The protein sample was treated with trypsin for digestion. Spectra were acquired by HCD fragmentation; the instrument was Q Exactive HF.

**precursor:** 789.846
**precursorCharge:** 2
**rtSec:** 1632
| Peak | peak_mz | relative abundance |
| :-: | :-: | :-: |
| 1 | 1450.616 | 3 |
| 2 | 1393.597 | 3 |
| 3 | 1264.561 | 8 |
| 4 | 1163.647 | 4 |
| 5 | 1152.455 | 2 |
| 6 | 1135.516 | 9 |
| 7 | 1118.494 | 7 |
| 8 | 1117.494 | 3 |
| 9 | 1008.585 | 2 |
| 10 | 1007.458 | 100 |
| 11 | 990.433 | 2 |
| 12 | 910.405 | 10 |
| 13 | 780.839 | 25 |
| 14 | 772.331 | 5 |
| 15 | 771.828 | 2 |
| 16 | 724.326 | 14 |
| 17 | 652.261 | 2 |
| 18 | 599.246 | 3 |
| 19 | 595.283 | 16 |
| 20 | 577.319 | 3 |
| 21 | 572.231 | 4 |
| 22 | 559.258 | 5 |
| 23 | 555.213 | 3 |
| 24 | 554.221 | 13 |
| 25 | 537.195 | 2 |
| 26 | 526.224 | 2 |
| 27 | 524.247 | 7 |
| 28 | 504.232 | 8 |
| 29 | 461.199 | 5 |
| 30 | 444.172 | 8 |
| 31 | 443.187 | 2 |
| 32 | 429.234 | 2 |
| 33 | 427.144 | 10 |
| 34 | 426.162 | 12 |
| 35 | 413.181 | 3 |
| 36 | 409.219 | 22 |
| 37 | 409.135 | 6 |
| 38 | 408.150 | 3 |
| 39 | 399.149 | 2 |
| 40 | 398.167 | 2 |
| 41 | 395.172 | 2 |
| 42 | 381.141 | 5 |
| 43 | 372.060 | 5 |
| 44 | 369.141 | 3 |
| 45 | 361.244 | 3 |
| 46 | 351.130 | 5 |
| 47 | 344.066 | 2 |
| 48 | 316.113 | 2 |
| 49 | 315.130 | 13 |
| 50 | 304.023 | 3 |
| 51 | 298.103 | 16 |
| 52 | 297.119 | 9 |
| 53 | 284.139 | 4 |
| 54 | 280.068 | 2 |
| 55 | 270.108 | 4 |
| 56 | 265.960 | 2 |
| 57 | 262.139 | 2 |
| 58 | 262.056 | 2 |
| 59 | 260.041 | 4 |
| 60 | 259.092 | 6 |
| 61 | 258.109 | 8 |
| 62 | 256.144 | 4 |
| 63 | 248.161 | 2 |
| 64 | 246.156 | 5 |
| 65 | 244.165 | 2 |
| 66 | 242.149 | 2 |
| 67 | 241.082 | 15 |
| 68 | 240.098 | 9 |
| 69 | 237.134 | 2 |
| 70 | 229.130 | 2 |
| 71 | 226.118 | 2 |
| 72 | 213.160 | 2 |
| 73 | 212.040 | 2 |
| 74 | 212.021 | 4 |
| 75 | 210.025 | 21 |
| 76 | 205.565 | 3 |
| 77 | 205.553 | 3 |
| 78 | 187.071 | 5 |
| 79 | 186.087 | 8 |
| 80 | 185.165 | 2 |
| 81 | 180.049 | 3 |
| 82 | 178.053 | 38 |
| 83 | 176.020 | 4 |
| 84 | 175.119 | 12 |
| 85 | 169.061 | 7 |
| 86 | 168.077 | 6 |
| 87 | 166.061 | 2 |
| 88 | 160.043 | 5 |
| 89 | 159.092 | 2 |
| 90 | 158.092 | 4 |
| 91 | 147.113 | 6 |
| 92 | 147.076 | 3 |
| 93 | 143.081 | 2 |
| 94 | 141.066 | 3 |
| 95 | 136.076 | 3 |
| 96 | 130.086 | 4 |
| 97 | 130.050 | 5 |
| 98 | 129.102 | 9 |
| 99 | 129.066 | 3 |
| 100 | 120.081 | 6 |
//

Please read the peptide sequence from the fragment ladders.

The uncharged mass of the precursor at m/z 789.846 (2+) is 1577.677 Da.

y-ion series, C-terminus onward, starting at 19.018 (water plus a proton):
y1 175.119: +156.101 = R
y2 246.156: +71.037 = A
y3 409.219: +163.063 = Y
y4 524.247: +115.028 = D
y5 595.283: +71.036 = A
y6 724.326: +129.043 = E
y7 910.405: +186.079 = W
y8 1007.458: +97.053 = P
y9 1135.516: +128.058 = Q
y10 1264.561: +129.045 = E
y11 1393.597: +129.036 = E
y12 1450.616: +57.019 = G
Last y ion to MH+: 128.07 = Q

Here is the b series, read from the N-terminus and starting from a proton (1.007):
b2 186.087: +185.080 = a gap, perhaps A + N, or G + Q
b3 315.130: +129.043 = E
b4 444.172: +129.042 = E
b5 572.231: +128.059 = Q

Peptide: QGEEQPWEADYAR | calculated mass: 1577.675 Da.

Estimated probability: 99%
Marked peaks: 175.119 y1 +R, 246.156 y2 +A, 409.219 y3 +Y, 524.247 y4 +D, 595.283 y5 +A, 724.326 y6 +E, 910.405 y7 +W, 1007.458 y8 +P, 504.232 y8++, 1135.516 y9 +Q, 1264.561 y10 +E, 1393.597 y11 +E, 1450.616 y12 +G, 186.087 b2 +QG, 315.130 b3 +E, 444.172 b4 +E, 572.231 b5 +Q, 229.130 y2-NH3, 990.433 y8-NH3, 1118.494 y9-NH3, 559.258 y9-H2O++, 168.077 b2-H2O, 169.061 b2-NH3, 297.119 b3-H2O, 298.103 b3-NH3, 426.162 b4-H2O, 427.144 b4-NH3, 554.221 b5-H2O, 652.261 b6-NH3, 1152.455 b10-H2O, 158.092 a2, 780.839 prec-H2O++, 187.071 internal-GE, 226.118 internal-QP, 240.098 internal-EQ-H2O, 241.082 internal-EE-H2O, 256.144 internal-PW-CO, 258.109 internal-EQ, 259.092 internal-EE, 284.139 internal-PW, 316.113 internal-GEE, 395.172 internal-PWE-H2O, 413.181 internal-PWE, 599.246 internal-PWEAD, 136.076 Imm-Y, 159.092 Imm-W